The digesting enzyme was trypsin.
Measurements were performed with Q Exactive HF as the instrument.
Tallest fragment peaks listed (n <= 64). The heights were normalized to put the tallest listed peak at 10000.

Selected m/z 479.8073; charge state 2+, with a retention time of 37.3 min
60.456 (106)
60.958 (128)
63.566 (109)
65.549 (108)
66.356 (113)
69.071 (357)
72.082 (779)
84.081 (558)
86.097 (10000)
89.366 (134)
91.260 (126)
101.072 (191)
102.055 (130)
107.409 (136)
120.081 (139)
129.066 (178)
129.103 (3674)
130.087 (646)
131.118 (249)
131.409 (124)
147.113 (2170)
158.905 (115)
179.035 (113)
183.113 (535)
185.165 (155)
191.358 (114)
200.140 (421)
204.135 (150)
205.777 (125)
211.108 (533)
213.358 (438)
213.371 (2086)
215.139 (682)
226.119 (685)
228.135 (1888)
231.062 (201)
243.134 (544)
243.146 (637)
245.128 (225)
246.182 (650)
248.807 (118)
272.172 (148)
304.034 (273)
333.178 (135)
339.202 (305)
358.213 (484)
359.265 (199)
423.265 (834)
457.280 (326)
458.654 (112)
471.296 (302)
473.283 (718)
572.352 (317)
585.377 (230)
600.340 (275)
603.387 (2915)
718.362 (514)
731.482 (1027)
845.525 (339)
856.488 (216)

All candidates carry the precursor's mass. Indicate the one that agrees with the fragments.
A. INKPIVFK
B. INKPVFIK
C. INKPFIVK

C, namely INKPFIVK.

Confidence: near certain
Fragment ions:
86.097 → imm(L/I)
129.103 → y1-H2O
603.387 → y5
147.113 → y1
228.135 → b2
731.482 → y6
423.265 → y7²⁺
72.082 → imm(V)
246.182 → y2
130.087 → y1-NH3
243.146 → int NK
84.081 → imm(K-NH3)
211.108 → b2-NH3
358.213 → int PFI
200.140 → a2
845.525 → y7
457.280 → int PFIV
339.202 → b3-NH3
471.296 → precursor-NH3²⁺
245.128 → int PF
359.265 → y3
120.081 → imm(F)